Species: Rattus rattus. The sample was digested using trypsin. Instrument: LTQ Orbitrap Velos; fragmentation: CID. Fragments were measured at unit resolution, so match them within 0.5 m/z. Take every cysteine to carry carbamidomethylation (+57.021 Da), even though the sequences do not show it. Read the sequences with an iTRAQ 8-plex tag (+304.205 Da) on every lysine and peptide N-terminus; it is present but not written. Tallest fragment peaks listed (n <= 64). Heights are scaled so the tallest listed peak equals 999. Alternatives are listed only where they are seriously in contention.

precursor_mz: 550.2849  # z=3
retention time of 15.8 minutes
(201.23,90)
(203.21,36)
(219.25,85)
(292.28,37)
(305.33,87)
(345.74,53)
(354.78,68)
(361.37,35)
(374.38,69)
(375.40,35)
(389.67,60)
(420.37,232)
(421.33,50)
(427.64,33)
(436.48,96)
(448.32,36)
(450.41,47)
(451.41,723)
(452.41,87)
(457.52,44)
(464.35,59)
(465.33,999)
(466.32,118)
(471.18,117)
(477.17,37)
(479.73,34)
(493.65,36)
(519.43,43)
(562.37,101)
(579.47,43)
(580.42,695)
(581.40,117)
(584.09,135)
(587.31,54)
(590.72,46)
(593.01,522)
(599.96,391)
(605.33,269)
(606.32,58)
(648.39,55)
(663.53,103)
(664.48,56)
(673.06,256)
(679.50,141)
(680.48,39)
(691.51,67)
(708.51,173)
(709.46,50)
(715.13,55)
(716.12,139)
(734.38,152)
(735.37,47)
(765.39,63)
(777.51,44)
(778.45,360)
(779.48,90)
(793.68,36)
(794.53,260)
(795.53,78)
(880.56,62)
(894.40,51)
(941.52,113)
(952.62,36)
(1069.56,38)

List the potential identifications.
1. CPTDYQEK (99%)

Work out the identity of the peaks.
y3++ = 354.78 | y4++ = 436.48 | y1 = 451.41 | y1 13C = 452.41 | b1 = 465.33 | b1 13C = 466.32 | b5++ = 471.18 | b2 = 562.37 | y2 = 580.42 | y2 13C = 581.40 | y7-H2O++ = 584.09 | y7++ = 593.01 | b7++ = 599.96 | b3 = 663.53 | b3 13C = 664.48 | y3-NH3 = 691.51 | y3 = 708.51 | y3 13C = 709.46 | b4 = 778.45 | b4 13C = 779.48 | b5 = 941.52 | b6 = 1069.56

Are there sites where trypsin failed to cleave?
There are none.

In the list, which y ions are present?
y1, y2, y3, y4 and y7.

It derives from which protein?
LMBR1 domain containing 2 (Lmbrd2, D3ZUP8, Rattus norvegicus), residues 275 to 282.

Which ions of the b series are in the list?
b1, b2, b3, b4, b5, b6 and b7.